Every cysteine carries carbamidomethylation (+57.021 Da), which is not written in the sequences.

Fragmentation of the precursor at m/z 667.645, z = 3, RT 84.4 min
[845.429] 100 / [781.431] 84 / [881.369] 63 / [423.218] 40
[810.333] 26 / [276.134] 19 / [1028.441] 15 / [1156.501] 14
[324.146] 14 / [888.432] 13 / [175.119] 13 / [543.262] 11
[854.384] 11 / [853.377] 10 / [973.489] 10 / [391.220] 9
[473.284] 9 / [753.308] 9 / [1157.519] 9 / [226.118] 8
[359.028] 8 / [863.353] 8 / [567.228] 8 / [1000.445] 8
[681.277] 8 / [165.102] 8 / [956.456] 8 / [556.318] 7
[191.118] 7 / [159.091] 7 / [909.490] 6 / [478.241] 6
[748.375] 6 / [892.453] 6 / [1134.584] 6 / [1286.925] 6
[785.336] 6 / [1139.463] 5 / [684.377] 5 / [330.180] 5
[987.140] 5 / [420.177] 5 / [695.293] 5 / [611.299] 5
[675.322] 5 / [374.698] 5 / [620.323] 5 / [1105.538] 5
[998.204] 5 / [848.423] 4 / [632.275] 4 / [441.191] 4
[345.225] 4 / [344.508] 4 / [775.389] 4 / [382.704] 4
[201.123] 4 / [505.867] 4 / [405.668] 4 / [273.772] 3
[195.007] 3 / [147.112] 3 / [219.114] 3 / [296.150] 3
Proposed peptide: HWNEWGAFQPQM[+15.9949]QAVR, 99%
Mods: oxidation on M12; Elemental formula: C90H125N27O24S; Theoretical neutral mass: 1999.9111 Da; Matched intensity: 78%; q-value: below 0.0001; Source protein: Beta-crystallin B1 (Crybb1, Q9WVJ5); Protein positions: 213-228; Taxon: Mus musculus; Stretches of unproven order: H1-W2, N3-E4, A14-V15
Ion assignments: W immonium = 159.09; y1 = 175.12; int AF-CO = 191.12; int AF = 219.11; int QP = 226.12; int FQ = 276.13; a2 = 296.15; b2 = 324.15; y3 = 345.23; y6^2 = 374.70; y7-CH4SO^2 = 391.22; b6^2 = 405.67; b3-H2O = 420.18; y7^2 = 423.22; b7^2 = 441.19; y4 = 473.28; y5-CH4SO = 556.32; b4 = 567.23; y5 = 620.32; y6-CH4SO = 684.38; y6 = 748.38; b5 = 753.31; y7-CH4SO = 781.43; b6 = 810.33; y7 = 845.43; a7 = 853.38; a7 iso1 = 854.38; b7-H2O = 863.35; b7 = 881.37; y8-CH4SO = 909.49; y8-NH3 = 956.46; y8 = 973.49; a8 = 1000.45; b8 = 1028.44; b9-NH3 = 1139.46; b9 = 1156.50

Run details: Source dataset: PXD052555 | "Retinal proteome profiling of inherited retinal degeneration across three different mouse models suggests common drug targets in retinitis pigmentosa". This one is from Mus musculus. Retinal proteomes of inherited retinal degeneration mouse models were compared with age- and sex-matched wild-type mice to find shared disease pathways and possible drug targets in retinitis pigmentosa. This set holds the rd10 cohort reared in darkness to postnatal day 28, then moved to cyclic light and sampled at postnatal day 38, with 6 rd10 and 6 wild-type retinas analysed by data-dependent acquisition. Experimental condition: material: retina; genotype: Pde6b rd10 homozygous; health: retinitis pigmentosa model; time: postnatal day 38; setting: dark rearing to postnatal day 28, then cyclic light rearing for 9 days; sex: female. Peptides were generated by digestion with trypsin. Spectra were recorded on Q Exactive using HCD fragmentation.